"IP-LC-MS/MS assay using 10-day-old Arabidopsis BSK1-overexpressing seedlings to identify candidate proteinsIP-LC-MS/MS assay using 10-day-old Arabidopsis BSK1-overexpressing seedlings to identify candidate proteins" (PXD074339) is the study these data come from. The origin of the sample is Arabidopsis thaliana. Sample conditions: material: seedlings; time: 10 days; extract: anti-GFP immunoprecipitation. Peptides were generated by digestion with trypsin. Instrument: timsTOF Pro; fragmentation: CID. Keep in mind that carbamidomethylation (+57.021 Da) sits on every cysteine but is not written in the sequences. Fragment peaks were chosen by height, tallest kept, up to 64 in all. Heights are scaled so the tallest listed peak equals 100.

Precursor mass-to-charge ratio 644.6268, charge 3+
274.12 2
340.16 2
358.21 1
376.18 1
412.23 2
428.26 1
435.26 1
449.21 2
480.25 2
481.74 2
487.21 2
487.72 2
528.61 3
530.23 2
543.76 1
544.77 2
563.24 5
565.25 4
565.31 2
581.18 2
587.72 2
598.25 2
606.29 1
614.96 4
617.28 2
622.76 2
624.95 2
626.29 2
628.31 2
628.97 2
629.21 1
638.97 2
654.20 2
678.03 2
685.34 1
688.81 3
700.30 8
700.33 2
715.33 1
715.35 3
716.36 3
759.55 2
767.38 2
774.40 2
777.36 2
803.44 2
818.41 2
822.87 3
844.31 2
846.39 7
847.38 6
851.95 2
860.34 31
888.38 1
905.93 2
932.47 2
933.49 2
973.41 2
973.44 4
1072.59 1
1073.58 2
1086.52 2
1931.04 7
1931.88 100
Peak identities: 563.24 y_5, 700.30 y_6, 860.34 y_7, 973.41 y_8, 487.21 y_8^2, 1086.52 y_9, 543.76 y_9^2, 606.29 y_16^3, 715.35 b_7, 846.39 b_8, 480.25 b_9^2, 685.34 b_12^2, 626.29 b_6-H2O, 638.97 precursor-NH3^3, 1931.88 precursor, 487.72 y_8^2 M+1
Likeliest peptide: DREGVSAMIICHNCGGR
P(correct): 0.90
Mods: only the fixed ones
Molecular formula: C75H126N28O26S3
Precursor error: +1.3 ppm
Bonds covered: 7 of 16